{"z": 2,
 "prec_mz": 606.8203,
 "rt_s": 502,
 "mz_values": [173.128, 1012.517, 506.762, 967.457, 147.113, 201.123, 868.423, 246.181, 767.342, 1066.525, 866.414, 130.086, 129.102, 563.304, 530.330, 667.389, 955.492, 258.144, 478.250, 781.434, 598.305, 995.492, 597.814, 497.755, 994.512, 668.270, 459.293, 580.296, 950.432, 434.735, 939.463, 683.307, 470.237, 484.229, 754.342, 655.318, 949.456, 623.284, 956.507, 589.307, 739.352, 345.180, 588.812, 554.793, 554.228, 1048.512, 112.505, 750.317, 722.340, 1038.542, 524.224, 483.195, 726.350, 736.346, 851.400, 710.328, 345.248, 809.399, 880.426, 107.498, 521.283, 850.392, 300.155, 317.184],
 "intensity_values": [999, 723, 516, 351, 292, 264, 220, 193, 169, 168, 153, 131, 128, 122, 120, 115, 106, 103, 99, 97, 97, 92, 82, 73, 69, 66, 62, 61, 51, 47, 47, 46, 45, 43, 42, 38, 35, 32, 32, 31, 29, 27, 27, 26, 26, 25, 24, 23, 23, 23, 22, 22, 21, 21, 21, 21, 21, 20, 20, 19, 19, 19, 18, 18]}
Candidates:
- SLGSSNHANVVK	0.99
Mods: none; Theoretical neutral mass: 1211.6258 Da; Error: +0.2 ppm; Explained intensity: 82%; Cleavages seen: 11 of 11; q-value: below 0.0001; Observed mass: 1211.626 Da; Order taken from the database: none
Peak assignments: 129.102 [y1-H2O]; 130.086 [y1-NH3]; 147.113 [y1]; 173.128 [a2]; 201.123 [b2]; 246.181 [y2]; 258.144 [b3]; 317.184 [a4]; 345.180 [b4]; 345.248 [y3]; 434.735 [y8(2+)]; 459.293 [y4]; 478.250 [y9(2+)]; 484.229 [b10(2+)]; 497.755 [y10-H2O(2+)]; 506.762 [y10(2+)]; 530.330 [y5]; 554.793 [y11-NH3(2+)]; 563.304 [y11(2+)]; 597.814 [precursor-H2O(2+)]; 598.305 [precursor-NH3(2+)]; 655.318 [a7]; 667.389 [y6]; 683.307 [b7]; 726.350 [a8]; 754.342 [b8]; 781.434 [y7]; 939.463 [a10]; 949.456 [b10-H2O]; 950.432 [b10-NH3]; 955.492 [y9]; 967.457 [b10]; 994.512 [y10-H2O]; 995.492 [y10-NH3]; 1012.517 [y10]; 1048.512 [b11-H2O]; 1066.525 [b11]

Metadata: The sample was sourced from Akkermansia muciniphila ATCC BAA-835. Experimental condition: strain: MucT (ATCC BAA-835); material: cells; medium: basal medium; treatment: vehicle control; time: 12 h. The proteins underwent trypsin digestion. Acquired on Orbitrap Exploris 480 with HCD.